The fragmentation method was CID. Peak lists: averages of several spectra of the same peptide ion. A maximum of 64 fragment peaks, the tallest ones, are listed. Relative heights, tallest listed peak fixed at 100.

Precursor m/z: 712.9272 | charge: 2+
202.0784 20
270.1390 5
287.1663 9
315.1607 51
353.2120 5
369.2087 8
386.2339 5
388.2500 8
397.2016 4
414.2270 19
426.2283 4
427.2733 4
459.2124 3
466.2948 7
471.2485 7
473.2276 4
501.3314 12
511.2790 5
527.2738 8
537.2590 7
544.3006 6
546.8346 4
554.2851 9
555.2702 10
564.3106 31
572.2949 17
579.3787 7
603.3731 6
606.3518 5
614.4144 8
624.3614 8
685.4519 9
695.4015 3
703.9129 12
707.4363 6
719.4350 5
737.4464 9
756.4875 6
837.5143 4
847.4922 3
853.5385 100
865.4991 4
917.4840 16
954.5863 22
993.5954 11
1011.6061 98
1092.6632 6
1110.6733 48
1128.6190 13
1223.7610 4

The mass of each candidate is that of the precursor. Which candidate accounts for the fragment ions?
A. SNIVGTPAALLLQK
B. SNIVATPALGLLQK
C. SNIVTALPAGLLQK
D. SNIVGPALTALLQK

Selected: A, SNIVGTPAALLLQK. Matching b and y ions: 16 for A, 8 for B, 8 for C and 10 for D.

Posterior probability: 99%
Fragment assignments:
ion	m/z
b2	202.0784
internal TPA	270.1390
a3	287.1663
b3	315.1607
internal PAAL	353.2120
a4	386.2339
y3	388.2500
b4-NH3	397.2016
b4	414.2270
y8++	427.2733
internal PAALL	466.2948
b5	471.2485
y4	501.3314
a6	544.3006
y11-H2O++	546.8346
b6-H2O	554.2851
b6-NH3	555.2702
b6	572.2949
internal PAALLL	579.3787
y12-H2O++	603.3731
y5	614.4144
y6	685.4519
precursor-H2O++	703.9129
y7	756.4875
y8	853.5385
y9	954.5863
y10-H2O	993.5954
y10	1011.6061
y11-H2O	1092.6632
y11	1110.6733
y12	1223.7610